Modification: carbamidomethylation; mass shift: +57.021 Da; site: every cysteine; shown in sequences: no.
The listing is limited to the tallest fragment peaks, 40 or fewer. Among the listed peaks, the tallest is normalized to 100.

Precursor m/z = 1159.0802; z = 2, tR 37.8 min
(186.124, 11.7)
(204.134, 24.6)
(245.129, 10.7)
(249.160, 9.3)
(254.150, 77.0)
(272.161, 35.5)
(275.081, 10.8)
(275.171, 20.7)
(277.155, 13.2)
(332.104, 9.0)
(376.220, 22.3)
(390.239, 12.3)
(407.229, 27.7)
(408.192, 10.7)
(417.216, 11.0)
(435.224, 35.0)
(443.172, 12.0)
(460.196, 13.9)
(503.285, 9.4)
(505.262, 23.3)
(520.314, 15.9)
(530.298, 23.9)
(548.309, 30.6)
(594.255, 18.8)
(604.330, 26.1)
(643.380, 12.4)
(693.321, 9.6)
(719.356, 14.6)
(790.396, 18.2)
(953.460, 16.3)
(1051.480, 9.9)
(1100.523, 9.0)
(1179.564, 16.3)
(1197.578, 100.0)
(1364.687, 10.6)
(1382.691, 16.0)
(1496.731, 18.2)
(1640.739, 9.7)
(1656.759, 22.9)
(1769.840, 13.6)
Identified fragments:
ion	m/z
y2	204.13
y3	275.17
y4	376.22
y5	505.26
y6	604.33
y7	719.36
y8	790.40
y9	953.46
y10	1100.52
y11	1197.58
y13	1382.69
y14	1496.73
y15	1656.76
y16	1769.84
b3	272.16
b4	435.22
b5	548.31
b12	1364.69
y2-H2O	186.12
y11-H2O	1179.56
b3-H2O	254.15
b4-H2O	417.22
b5-H2O	530.30
b6-H2O	643.38
a4	407.23
a5	520.31
int. PF	245.13
int. LY-CO	249.16
int. CN	275.08
int. LY	277.16
int. CNG	332.10
int. LYI	390.24
int. PFY	408.19
int. CNGK	460.20
int. PFYAD	594.26
int. PFYADV	693.32
ID: GTLYILCNGKPFYADVETAGK
Reliability: 99%
Modified residues: only the fixed ones
Molecular formula: C105H161N25O32S
Calculated monoisotopic mass: 2316.1460 Da
Error: -0.1 ppm
Backbone bonds with an ion: 16 of 20
Observed mass: 2316.146 Da
Cleavage: one end was not made by the enzyme
Stretches of unproven order: G1-L3, G9-K10, G20-K21

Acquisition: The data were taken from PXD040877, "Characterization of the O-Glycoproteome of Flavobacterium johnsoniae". organism=Flavobacterium johnsoniae UW101. Sample details: strain: UW101; extract: SDS-PAGE gel bands, trypsin digest. Protein digestion was performed with trypsin. Mass spectrometer used: Orbitrap Fusion Lumos.